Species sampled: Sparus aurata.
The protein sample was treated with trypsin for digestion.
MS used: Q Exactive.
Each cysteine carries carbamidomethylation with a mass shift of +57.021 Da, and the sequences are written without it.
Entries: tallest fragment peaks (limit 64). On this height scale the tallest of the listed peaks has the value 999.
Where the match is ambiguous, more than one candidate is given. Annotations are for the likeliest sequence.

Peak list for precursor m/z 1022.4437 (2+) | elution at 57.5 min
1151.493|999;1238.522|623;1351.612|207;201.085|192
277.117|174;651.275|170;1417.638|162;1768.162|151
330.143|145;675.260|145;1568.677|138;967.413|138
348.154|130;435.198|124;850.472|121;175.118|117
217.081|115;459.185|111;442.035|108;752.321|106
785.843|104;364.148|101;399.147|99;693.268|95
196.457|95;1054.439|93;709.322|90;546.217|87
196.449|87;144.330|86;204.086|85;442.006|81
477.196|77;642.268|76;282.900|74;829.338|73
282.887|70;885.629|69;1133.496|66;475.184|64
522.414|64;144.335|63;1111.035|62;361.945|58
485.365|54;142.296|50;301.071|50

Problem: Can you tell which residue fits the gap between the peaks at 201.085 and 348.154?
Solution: A gap of 147.069 fits phenylalanine (F), residue mass 147.068.

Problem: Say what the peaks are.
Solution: {"435.198": "y3", "651.275": "y5", "752.321": "y6", "967.413": "y8", "1054.439": "y9", "1151.493": "y10", "1238.522": "y11", "1351.612": "y12", "201.085": "b2", "348.154": "b3", "477.196": "b4", "693.268": "b6", "1133.496": "y10-H2O", "330.143": "b3-H2O", "459.185": "b4-H2O", "546.217": "b5-H2O", "675.260": "b6-H2O", "217.081": "internal ES", "277.117": "internal FE", "364.148": "internal FES"}

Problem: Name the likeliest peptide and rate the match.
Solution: {"EAFESELSPSSQTSECQK": "very strong, 99%"}

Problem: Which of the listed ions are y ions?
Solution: y3, y5, y6, y8, y9, y10, y11 and y12.

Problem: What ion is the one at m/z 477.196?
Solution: m/z 477.196: b4, the first 4 residues (EAFE), charge 1+.

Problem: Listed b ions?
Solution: b2, b3, b4 and b6.